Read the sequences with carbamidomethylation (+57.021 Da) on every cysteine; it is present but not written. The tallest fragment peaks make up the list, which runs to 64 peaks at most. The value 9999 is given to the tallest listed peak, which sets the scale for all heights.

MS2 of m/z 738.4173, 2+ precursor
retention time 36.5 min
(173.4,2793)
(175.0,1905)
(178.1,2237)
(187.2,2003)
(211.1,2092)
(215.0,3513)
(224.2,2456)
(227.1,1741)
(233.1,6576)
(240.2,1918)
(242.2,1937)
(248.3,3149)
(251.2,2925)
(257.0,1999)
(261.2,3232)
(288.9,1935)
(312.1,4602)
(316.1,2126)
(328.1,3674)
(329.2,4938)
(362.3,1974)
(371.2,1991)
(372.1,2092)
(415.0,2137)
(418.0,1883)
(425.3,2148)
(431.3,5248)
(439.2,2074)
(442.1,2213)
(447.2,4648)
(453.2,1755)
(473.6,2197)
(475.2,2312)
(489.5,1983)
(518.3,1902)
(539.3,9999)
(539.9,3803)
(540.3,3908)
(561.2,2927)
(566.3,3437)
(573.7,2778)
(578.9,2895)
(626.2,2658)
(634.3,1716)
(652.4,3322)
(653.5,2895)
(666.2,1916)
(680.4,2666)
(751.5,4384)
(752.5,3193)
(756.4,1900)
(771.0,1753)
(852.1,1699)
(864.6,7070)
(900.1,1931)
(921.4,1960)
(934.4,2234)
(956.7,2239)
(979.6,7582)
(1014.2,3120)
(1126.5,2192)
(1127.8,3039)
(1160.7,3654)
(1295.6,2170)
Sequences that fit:
1. YSVFDLVLPLPGR - near certain
Modified residues: none | Calculated mass: 1474.8184 Da | Intensity explained: 29% | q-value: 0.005 | Protein: TRUD domain-containing protein (CHLRE_01g007651v5, A0A2K3E560) | Residues: 830-842 | Precursor neutral mass: 1474.820 Da | Residues whose order the peaks leave open: Y1-S2, P11-G12
Assigned peaks: [(175.0, "y1"), (329.2, "y3"), (442.1, "y4"), (539.3, "y5"), (652.4, "y6"), (751.5, "y7"), (864.6, "y8"), (979.6, "y9"), (1126.5, "y10"), (251.2, "b2"), (425.3, "y4-NH3"), (233.1, "b2-H2O")]

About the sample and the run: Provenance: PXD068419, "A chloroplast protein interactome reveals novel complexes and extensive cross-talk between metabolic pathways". The sample under study is from Chlamydomonas reinhardtii. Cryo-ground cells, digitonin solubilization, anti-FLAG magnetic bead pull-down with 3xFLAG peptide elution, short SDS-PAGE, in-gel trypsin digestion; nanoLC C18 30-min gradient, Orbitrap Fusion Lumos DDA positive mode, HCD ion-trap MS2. The digesting enzyme was trypsin. Spectrometer: Orbitrap Fusion Lumos. MS2 resolution: low (0.5 m/z tolerance).